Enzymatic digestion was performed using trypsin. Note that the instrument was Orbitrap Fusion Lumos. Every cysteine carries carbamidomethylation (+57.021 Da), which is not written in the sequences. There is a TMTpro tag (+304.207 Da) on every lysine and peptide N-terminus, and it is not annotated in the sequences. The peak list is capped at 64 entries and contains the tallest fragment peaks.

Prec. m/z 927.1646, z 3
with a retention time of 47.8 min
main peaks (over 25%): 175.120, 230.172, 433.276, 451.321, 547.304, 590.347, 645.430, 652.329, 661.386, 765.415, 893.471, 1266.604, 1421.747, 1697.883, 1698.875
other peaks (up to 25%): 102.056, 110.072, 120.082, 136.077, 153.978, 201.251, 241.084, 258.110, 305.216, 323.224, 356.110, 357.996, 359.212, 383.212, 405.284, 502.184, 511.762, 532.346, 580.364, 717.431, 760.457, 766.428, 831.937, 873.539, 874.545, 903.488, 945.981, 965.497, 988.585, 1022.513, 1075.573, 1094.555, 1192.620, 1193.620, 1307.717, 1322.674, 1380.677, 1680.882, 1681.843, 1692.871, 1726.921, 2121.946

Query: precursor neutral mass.
2778.472 Da, the result of (m/z minus 1.00728) times 3.

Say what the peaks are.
{"451.321": "y1+", "580.364": "y2+", "717.431": "y3+", "359.212": "y3++", "903.488": "y5+", "1075.573": "y7+", "652.329": "b3+", "765.415": "b4+", "893.471": "b5+", "1022.513": "b6+", "1266.604": "b8+", "258.110": "int AGE", "102.056": "imm. E", "110.072": "imm. H", "305.216": "cleaved tag"}

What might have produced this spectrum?
SMEIQEEDIVLLTAGEHEK
Certainty: 99%

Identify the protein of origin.
Aspartate--tRNA ligase, mitochondrial (Dars2, Q8BIP0), residues 428 to 446.

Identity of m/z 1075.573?
m/z 1075.573 is identified as y7+, representing the last 7 residues (TAGEHEK), charge 1+.